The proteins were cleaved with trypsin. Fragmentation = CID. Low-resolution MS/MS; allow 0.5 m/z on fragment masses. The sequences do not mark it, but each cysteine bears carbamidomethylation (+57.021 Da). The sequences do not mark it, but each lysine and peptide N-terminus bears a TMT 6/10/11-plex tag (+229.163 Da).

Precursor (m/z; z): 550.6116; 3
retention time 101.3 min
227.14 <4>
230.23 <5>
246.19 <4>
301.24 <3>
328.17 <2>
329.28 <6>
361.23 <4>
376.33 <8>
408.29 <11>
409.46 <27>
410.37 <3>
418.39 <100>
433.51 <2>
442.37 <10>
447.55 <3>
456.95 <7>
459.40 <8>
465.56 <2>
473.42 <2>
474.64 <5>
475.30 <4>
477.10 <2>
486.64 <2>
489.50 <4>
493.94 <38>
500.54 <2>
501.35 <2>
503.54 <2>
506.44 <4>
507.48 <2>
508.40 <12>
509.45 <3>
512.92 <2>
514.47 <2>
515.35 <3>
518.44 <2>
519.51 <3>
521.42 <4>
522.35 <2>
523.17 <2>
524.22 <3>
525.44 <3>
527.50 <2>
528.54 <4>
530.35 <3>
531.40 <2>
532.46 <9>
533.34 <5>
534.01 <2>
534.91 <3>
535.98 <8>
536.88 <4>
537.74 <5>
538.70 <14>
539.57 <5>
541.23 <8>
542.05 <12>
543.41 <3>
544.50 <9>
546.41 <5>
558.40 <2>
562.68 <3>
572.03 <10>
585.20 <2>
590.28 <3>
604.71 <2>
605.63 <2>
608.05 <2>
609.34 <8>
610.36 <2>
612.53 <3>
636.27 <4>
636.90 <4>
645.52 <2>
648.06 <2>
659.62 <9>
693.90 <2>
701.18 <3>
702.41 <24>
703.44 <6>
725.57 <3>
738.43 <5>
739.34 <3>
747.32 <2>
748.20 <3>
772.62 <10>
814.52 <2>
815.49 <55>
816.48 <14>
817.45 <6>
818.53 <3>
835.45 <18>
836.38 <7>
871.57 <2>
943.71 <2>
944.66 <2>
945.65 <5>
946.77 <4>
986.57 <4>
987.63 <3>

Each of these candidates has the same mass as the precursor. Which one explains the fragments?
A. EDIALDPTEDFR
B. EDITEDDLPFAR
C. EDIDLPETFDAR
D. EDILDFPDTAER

C; EDIDLPETFDAR.

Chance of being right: 99%
Peak annotations:
246.19	y2
361.23	y3
408.29	b5 2+
409.46	y7-H2O 2+
418.39	y7 2+
508.40	y4
509.45	y4 isotope
532.46	y9 2+
572.03	b8 2+
609.34	y5
610.36	y5 isotope
702.41	b4
703.44	b4 isotope
815.49	b5
816.48	b5 isotope
835.45	y7
836.38	y7 isotope